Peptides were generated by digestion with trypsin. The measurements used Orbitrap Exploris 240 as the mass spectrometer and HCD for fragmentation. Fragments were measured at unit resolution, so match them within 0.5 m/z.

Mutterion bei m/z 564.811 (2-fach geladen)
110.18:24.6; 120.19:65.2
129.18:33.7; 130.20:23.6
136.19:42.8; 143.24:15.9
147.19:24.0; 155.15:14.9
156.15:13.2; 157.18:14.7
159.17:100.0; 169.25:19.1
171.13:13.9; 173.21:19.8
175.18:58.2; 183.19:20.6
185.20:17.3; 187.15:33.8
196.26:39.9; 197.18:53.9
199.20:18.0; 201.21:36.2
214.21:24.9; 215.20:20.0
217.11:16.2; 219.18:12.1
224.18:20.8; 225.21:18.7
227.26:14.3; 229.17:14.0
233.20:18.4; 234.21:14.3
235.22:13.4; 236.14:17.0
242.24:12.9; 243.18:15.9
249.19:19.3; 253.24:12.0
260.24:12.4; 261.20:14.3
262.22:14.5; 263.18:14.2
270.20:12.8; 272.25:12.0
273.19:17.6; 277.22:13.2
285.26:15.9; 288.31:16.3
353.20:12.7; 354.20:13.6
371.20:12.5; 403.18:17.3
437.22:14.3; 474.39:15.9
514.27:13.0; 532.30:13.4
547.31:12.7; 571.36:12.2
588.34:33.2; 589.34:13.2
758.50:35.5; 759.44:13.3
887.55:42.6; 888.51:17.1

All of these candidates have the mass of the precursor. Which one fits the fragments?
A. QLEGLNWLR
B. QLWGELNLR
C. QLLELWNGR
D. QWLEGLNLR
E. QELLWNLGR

Choice A (QLEGLNWLR). Matched b and y ion counts: 8 for A, 4 for B, 4 for C, 2 for D and 3 for E.

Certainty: 99%
Identified fragments:
y1-H2O: 157.18
immonium W: 159.17
y1: 175.18
a2: 214.21
b2-H2O: 224.18
b2: 242.24
y2-H2O: 270.20
y2: 288.31
b3-H2O: 353.20
b3-NH3: 354.20
b3: 371.20
y3: 474.39
y4-NH3: 571.36
y4: 588.34
y4 isotope: 589.34
y6: 758.50
y6 isotope: 759.44
y7: 887.55
y7 isotope: 888.51